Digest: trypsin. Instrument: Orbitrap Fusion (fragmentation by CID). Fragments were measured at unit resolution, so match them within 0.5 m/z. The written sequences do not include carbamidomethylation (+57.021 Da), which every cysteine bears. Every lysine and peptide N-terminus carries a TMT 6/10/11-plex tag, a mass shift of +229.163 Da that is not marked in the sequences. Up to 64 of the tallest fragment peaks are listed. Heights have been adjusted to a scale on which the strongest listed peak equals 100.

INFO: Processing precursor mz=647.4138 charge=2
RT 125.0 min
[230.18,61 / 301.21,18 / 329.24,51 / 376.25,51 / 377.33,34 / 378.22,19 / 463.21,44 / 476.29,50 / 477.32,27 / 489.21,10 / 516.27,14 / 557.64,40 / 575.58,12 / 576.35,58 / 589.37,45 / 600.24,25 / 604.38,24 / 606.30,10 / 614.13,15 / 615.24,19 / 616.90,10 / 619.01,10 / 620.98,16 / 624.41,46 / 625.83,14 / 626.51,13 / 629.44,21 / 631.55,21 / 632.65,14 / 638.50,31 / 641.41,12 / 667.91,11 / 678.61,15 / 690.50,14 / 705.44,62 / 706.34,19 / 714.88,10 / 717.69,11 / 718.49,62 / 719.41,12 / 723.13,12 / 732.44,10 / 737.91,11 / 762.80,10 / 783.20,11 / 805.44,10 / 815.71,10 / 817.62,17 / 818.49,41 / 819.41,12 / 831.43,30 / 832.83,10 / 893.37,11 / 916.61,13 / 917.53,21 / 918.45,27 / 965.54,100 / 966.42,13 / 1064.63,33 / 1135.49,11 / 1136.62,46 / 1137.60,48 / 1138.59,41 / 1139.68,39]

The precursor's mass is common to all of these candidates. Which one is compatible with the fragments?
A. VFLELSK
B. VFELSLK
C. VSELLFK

The peptide is VFLELSK (A). Per candidate, the matched b and y ions number 12 for A, 10 for B and 4 for C.

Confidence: 99%
Assignments: 301.21 (a1) | 329.24 (b1) | 376.25 (y1) | 463.21 (y2) | 476.29 (b2) | 576.35 (y3) | 589.37 (b3) | 638.50 (p-H2O++) | 705.44 (y4) | 706.34 (y4 M+1) | 718.49 (b4) | 719.41 (b4 M+1) | 818.49 (y5) | 819.41 (y5 M+1) | 831.43 (b5) | 918.45 (b6) | 965.54 (y6) | 966.42 (y6 M+1)